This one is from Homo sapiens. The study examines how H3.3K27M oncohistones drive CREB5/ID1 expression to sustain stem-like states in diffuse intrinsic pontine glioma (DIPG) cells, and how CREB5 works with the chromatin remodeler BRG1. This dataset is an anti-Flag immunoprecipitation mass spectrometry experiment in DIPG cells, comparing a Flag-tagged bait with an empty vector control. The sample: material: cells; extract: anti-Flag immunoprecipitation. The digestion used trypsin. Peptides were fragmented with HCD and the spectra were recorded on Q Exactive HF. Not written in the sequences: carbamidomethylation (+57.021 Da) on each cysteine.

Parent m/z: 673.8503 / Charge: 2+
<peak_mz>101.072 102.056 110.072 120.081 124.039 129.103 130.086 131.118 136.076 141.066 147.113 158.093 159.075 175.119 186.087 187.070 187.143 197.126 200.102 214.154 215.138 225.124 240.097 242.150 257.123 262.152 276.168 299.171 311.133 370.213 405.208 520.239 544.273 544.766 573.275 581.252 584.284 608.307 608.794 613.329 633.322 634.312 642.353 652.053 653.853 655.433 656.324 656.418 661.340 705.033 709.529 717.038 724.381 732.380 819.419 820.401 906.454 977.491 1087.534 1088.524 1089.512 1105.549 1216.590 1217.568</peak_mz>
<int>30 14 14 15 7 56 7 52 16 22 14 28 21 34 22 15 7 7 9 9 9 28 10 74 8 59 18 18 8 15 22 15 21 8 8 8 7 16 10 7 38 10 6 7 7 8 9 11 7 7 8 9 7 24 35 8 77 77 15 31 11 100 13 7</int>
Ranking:
- LQQASSVLDETR (near certain)
Molecular formula: C55H95N17O22 | Monoisotopic mass: 1345.6838 Da | Error: +1.7 ppm | Explained intensity: 60% | Backbone bonds with an ion: 9 of 11 | Protein match: Activating signal cointegrator 1 complex subunit 2 (ASCC2, Q9H1I8) | Protein's organism: Homo sapiens | Measured neutral mass: 1345.686 Da | Order not fixed by the main ion series: L1-Q2, S6-V7
Interpreted peaks:
1105.55 y10
906.45 y8
977.49 y9
242.15 b2
633.32 y5
819.42 y7
175.12 y1
1088.52 y10-NH3
101.07 imm(Q)
225.12 b2-NH3
158.09 y1-NH3
141.07 int AS-H2O
405.21 y3
159.08 int AS
544.27 y10-H2O++
276.17 y2
608.31 y11-H2O++
520.24 y4
370.21 b3
1087.53 y10-H2O
102.06 imm(E)
1216.59 y11-NH3
608.79 y11-NH3++
214.15 a2
200.10 int QA
544.77 y10-NH3++
257.12 int QQ